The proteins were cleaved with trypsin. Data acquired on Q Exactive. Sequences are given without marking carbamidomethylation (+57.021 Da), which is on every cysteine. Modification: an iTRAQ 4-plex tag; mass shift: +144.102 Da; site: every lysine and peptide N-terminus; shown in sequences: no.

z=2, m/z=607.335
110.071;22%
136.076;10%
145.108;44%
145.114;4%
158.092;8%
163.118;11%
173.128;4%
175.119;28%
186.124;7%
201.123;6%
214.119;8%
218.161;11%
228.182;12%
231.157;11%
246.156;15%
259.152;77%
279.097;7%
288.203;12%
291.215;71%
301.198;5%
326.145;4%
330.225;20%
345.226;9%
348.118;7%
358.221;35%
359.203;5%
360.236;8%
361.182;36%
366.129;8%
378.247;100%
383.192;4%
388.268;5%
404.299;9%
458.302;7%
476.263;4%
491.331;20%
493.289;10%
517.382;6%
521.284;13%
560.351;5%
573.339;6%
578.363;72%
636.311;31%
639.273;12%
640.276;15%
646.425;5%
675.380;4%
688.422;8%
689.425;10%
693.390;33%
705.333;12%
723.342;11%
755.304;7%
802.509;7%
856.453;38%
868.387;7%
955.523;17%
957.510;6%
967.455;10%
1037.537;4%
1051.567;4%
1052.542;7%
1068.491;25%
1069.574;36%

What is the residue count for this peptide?
Peptide length = 8 residues.

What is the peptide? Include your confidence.
NVYDSISK, firm

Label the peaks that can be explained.
Y immonium at 136.08; intact tag at 145.11; int SI-CO at 173.13; int SI at 201.12; a1 at 231.16; b1 at 259.15; int YD at 279.10; y1 at 291.22; a2 at 330.23; int YDS-H2O at 348.12; b2 at 358.22; y2-H2O at 360.24; int YDS at 366.13; y2 at 378.25; y3 at 491.33; a3 at 493.29; b3 at 521.28; y4-H2O at 560.35; y4 at 578.36; b4 at 636.31; y5-H2O at 675.38; y5 at 693.39; b5-H2O at 705.33; b5 at 723.34; y6 at 856.45; y7 at 955.52

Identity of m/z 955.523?
The annotation at m/z 955.523 is y7, which stands for the last 7 residues (VYDSISK), charge 1+.

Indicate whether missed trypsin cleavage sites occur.
No, none.

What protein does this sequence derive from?
Plasma membrane calcium-transporting ATPase 2 (Atp2b2, Q9R0K7), residues 825 to 832; it is shared, with other genes numbering 3.